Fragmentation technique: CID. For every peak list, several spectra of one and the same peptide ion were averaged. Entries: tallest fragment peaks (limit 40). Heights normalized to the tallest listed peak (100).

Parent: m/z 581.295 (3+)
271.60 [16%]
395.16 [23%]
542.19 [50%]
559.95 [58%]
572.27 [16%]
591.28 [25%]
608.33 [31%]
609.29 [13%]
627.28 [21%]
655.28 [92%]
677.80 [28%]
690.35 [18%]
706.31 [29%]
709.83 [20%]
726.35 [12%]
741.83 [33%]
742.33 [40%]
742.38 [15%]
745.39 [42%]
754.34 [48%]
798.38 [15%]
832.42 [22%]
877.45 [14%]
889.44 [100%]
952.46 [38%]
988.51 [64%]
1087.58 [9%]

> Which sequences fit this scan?
HGAEM(ox)LVVGSHGYGAIK (firm)

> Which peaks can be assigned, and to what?
| m/z | ion |
|---|---|
| 889.44 | y_9 |
| 655.28 | b_6 |
| 988.51 | y_10 |
| 559.95 | p-CH4SO³⁺ |
| 542.19 | b_5 |
| 754.34 | b_7 |
| 745.39 | y_7 |
| 742.33 | b_15²⁺+i |
| 741.83 | b_15²⁺ |
| 608.33 | y_6 |
| 706.31 | b_14²⁺ |
| 677.80 | b_13²⁺ |
| 591.28 | b_6-CH4SO |
| 395.16 | b_4 |
| 832.42 | y_8 |
| 627.28 | a_6 |
| 690.35 | b_7-CH4SO |
| 271.60 | b_5²⁺ |
| 798.38 | b_16²⁺ |
| 726.35 | a_7 |
| 1087.58 | y_11 |

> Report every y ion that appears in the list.
y6, y7, y8, y9, y10 and y11.

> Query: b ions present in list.
b4, b5, b6, b7, b13, b14, b15 and b16.